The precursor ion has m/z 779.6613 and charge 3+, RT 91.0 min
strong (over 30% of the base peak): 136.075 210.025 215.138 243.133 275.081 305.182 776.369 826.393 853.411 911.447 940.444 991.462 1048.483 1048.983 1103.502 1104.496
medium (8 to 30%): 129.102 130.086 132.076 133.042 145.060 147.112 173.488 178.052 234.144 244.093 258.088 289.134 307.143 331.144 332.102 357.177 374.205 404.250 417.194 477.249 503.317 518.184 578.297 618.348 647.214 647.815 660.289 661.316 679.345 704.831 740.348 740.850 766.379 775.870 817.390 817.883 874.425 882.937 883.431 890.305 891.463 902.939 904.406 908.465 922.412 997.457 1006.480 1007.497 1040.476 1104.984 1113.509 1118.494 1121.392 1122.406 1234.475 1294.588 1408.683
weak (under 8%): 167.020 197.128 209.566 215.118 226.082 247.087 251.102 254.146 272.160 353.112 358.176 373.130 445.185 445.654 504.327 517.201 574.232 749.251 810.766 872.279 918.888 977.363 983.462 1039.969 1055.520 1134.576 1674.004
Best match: SGSPC[+57.0215]MEENELYSSSTTGLC[+57.0215]K
Estimated confidence: almost certain
Chemical formula: C93H149N25O39S3
Monoisotopic mass: 2335.9607 Da
Error: +0.6 ppm
Explained intensity: 27%
Cleavages seen: 12 of 20
Protein: Docking protein 2 (Dok2, O70469)
Residues: 131-151
Taxon: Mus musculus
Neutral mass: 2335.962 Da
Order not fixed by the main ion series: S1-G2, S3-E7, E8-E10, G18-L19
Ions assigned: 129.102 [y1-H2O], 130.086 [y1-NH3], 133.042 [immonium C(cam)], 136.075 [immonium Y], 145.060 [b2], 147.112 [y1], 272.160 [internal TGL], 289.134 [y2-H2O], 307.143 [y2], 331.144 [internal GLC[+57.0215]], 357.177 [internal NEL], 477.249 [y4], 578.297 [y5], 647.214 [internal PC[+57.0215]MEE], 679.345 [y6], 749.251 [b7], 766.379 [y7], 853.411 [y8], 922.412 [y9-H2O], 940.444 [y9], 1103.502 [y10], 1104.496 [y10 isotope], 1121.392 [b10], 1234.475 [b11]

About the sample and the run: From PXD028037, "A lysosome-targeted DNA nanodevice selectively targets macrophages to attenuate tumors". The biological source of the sample is Mus musculus. Cleaved with trypsin. Peptides were fragmented with HCD and the spectra were recorded on Orbitrap Fusion Lumos.